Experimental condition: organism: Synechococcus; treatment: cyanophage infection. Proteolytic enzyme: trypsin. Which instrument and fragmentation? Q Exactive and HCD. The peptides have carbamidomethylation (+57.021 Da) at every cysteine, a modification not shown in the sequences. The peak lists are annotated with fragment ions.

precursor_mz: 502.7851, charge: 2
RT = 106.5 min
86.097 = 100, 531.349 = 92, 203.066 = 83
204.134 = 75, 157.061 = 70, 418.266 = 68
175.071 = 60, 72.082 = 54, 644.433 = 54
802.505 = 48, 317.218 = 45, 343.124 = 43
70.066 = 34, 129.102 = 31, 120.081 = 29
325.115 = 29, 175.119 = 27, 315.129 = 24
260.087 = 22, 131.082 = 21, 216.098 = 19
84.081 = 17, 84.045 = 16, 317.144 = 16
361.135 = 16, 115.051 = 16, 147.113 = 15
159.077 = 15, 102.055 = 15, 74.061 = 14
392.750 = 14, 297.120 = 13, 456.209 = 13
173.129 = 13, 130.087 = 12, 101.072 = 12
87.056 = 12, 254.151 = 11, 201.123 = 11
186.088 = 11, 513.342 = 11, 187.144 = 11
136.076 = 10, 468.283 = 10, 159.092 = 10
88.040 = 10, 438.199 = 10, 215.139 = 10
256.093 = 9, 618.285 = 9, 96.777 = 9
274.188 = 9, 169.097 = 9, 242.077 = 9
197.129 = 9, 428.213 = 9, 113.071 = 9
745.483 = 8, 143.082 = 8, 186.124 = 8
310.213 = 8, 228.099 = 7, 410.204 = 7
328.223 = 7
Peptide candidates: no peptide assigned